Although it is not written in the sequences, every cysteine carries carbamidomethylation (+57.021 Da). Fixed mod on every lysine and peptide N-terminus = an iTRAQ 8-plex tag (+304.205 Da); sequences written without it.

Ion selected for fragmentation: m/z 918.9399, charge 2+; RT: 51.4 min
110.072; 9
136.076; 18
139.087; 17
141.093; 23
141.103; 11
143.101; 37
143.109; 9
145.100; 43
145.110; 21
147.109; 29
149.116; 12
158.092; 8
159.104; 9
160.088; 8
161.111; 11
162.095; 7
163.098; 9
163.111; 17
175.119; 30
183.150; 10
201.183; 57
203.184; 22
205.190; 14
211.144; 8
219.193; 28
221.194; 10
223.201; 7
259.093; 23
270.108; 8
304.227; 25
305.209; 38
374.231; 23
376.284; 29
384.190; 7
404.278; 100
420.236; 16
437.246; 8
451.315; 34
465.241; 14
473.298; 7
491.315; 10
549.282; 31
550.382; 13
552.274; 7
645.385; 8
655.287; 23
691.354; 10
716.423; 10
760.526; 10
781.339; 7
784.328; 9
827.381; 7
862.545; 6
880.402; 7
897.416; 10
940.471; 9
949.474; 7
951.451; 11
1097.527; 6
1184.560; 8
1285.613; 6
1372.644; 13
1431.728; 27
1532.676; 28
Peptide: no confident match
Observed mass: 1835.865 Da

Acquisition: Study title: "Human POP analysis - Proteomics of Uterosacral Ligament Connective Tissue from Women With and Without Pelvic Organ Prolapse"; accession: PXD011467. The specimen is from Homo sapiens. The peptides come from proteins digested with trypsin. Which instrument? Q Exactive.